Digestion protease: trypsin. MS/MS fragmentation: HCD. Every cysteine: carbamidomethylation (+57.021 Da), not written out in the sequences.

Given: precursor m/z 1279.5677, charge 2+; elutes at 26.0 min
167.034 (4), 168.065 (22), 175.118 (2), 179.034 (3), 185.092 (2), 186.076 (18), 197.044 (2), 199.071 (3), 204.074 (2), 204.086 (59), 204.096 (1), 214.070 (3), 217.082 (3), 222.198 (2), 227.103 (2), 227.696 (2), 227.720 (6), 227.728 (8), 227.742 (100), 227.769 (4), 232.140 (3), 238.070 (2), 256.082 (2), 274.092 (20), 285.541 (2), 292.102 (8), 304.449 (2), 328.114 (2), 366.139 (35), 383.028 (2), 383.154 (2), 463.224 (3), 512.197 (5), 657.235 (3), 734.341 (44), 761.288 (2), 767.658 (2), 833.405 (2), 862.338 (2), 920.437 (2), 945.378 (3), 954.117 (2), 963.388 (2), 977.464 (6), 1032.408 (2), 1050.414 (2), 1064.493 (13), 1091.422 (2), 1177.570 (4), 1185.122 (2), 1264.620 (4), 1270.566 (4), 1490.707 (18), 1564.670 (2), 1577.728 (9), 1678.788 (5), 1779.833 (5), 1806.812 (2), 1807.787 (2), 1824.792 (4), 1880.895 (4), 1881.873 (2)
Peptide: SSSEESATTTSPESISGSVPSSGSSGR
Confidence: 0.99
Not ruled out: none close
Formula: C99H164N30O49 | Backbone bonds with an ion: 15 of 26 | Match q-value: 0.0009 | Neutral mass: 2557.121 Da
Peak labels: 175.12 [y1]; 232.14 [y2]; 463.22 [y5]; 734.34 [y8]; 761.29 [b8-H2O]; 833.41 [y9]; 862.34 [b9-H2O]; 920.44 [y10]; 963.39 [b10-H2O]; 977.46 [y11]; 1050.41 [b11-H2O]; 1064.49 [y12]; 1177.57 [y13]; 1264.62 [y14]; 1270.57 [precursor-H2O^2+]; 1490.71 [y16]; 1577.73 [y17]; 1678.79 [y18]; 1779.83 [y19]; 1824.79 [b19]; 1880.90 [y20]